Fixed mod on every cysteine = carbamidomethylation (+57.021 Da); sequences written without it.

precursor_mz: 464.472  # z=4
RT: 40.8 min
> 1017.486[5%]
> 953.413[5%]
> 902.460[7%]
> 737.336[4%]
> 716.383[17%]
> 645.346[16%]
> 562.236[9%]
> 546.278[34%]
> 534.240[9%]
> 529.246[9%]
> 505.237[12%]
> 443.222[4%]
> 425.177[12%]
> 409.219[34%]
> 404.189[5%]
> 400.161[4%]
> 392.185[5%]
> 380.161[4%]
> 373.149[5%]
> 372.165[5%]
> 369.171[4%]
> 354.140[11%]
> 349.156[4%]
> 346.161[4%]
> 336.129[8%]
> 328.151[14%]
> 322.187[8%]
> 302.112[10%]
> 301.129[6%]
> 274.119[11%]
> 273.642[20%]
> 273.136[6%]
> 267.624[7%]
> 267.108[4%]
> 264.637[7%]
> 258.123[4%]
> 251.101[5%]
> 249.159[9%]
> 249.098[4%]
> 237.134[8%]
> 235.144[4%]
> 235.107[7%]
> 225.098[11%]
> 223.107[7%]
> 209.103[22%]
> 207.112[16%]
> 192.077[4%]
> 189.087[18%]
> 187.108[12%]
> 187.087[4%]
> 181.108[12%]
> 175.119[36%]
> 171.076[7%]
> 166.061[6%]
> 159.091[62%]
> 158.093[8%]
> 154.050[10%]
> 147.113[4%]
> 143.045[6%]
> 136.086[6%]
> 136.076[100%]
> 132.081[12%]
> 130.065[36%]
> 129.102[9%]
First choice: SEHAHYLDWAVHSFR 99%
Modifications: none
Chemical formula: C85H115N25O23
Explained intensity: 74%
Fragment assignments: {"imm Y": 136.076, "imm W": 159.091, "y1": 175.119, "y4": 546.278, "y3": 409.219, "internal-HA": 209.103, "y4^2+": 273.642, "a2": 189.087, "y6": 716.383, "y5": 645.346, "internal-SF-CO": 207.112, "internal-HA-CO": 181.108, "b4": 425.177, "b3": 354.140, "internal-HS": 225.098, "internal-DW-CO": 274.119, "internal-DW": 302.112, "y4-NH3": 529.246, "a5": 534.240, "b5": 562.236, "y1-NH3": 158.093, "y2": 322.187, "b3-H2O": 336.129, "internal-VH": 237.134, "internal-SF": 235.107, "y4-H2O^2+": 264.637, "y7": 902.460, "internal-HY": 301.129, "internal-HY-CO": 273.136, "b8": 953.413, "internal-DWA": 373.149, "internal-AHY": 372.165, "y8": 1017.486, "internal-HAH": 346.161, "internal-EH-H2O": 249.098, "internal-EH": 267.108, "internal-WA": 258.123, "y7-NH3^2+": 443.222}

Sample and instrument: The proteins had been digested by trypsin. Which fragmentation method? HCD.